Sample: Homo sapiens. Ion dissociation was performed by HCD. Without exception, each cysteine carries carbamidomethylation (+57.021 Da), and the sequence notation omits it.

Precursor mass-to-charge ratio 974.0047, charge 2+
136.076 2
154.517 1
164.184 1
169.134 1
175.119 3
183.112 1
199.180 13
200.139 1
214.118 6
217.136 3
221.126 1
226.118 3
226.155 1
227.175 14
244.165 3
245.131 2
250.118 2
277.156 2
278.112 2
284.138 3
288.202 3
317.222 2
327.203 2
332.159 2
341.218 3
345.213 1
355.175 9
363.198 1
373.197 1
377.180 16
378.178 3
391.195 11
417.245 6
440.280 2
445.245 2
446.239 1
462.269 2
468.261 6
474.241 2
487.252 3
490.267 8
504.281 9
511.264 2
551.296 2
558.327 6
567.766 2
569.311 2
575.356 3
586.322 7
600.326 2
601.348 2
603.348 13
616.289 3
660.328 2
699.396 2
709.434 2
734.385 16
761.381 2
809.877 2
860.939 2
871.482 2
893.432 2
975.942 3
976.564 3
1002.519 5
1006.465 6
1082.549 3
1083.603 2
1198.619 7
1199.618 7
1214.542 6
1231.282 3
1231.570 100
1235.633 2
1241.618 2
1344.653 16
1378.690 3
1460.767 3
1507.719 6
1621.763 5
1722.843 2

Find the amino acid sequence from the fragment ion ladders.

The 2+ precursor ion, m/z 974.0047, has neutral mass 1945.995 Da.

y-ion series, C-terminus onward, starting at 19.018 (water plus a proton):
y1 175.119: +156.101 = R
y2 288.202: +113.083 = L/I
y3 417.245: +129.043 = E
y5 660.328: +243.083 = a mass that would fit D + Q, or E + N, or G + W
y6 761.381: +101.053 = T
y8 1006.465: +245.084 = a mass that would fit M + N
y10 1231.570: +225.105 = a mass that would fit P + Q
y11 1344.653: +113.083 = L/I
y12 1507.719: +163.066 = Y
y13 1621.763: +114.044 = N
Difference between MH+ and the last y ion: 325.24 = residues left unassigned

The b ladder begins at 1.007 (a proton) and is read from the N-terminus:
b2 227.175: +226.168 = possibly L/I + L/I
b4 440.280: +213.105 = a mass that would fit G + R, or N + V
b5 603.348: +163.068 = Y

From b 227.175, y 1621.763 and the neutral mass: 99.07 = V

Partial sequence: (226.168 Da)VNYL(225.105 Da)(245.084 Da)T(243.083 Da)ELR. L stands for leucine or isoleucine, which have the same mass.

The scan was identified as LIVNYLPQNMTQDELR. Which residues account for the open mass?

226.168 = LI (calculated 226.168)
225.105 = PQ (calculated 225.111)
245.084 = NM (calculated 245.083)
243.083 = QD (calculated 243.086)
The peptide's calculated mass is 1945.993 Da.

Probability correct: 99%
Ion assignments: y1 = 175.12, y2 = 288.20, y3 = 417.25, y5 = 660.33, y6 = 761.38, y8 = 1006.47, y9++ = 567.77, y10 = 1231.57, y10++ = 616.29, y11 = 1344.65, y12 = 1507.72, y13 = 1621.76, b2 = 227.18, b4 = 440.28, b5 = 603.35, y10-NH3 = 1214.54, b5-NH3 = 586.32, a2 = 199.18, a5 = 575.36, internal-VN = 214.12, internal-PQ = 226.12, internal-NY-CO = 250.12, internal-YL = 277.16, internal-NY = 278.11, internal-IVN = 327.20, internal-VNY = 377.18, internal-NYL = 391.20, internal-IVNY = 490.27, imm. Y = 136.08